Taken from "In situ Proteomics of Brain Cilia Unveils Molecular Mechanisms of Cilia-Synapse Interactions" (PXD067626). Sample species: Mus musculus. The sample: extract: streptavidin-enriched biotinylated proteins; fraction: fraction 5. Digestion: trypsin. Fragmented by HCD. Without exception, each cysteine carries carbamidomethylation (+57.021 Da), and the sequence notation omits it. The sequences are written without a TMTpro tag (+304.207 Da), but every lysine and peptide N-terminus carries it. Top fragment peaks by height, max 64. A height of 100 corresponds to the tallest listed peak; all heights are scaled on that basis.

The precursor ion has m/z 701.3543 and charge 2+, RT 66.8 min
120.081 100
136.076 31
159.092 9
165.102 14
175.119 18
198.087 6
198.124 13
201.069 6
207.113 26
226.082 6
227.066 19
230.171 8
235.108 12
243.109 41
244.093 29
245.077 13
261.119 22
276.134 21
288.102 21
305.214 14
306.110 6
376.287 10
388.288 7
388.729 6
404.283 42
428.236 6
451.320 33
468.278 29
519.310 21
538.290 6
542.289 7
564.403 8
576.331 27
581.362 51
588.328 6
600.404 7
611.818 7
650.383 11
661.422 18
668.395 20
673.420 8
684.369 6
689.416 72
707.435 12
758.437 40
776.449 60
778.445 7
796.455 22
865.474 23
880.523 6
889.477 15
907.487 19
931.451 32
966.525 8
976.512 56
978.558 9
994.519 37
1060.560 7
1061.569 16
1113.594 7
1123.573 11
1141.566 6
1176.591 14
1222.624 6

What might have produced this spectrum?
VDGISMSFQN
Confidence in the match: 99%
Alternative assignments: n/a

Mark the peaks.
  120.08 immonium F
  689.42 b4
  776.45 b5
  976.51 b7-H2O
  404.28 b1
  243.11 y2-H2O
  758.44 b5-H2O
  994.52 b7
  244.09 y2-NH3
  576.33 b3
  207.11 int(SF-CO)
  261.12 y2
  288.10 int(SMS-H2O)
  519.31 b2
  276.13 int(FQ)
  907.49 b6
  661.42 a4
  889.48 b6-H2O
  305.21 intact tag
  235.11 int(SF)
  1123.57 b8-H2O
  376.29 a1
  966.53 a7
  306.11 int(SMS)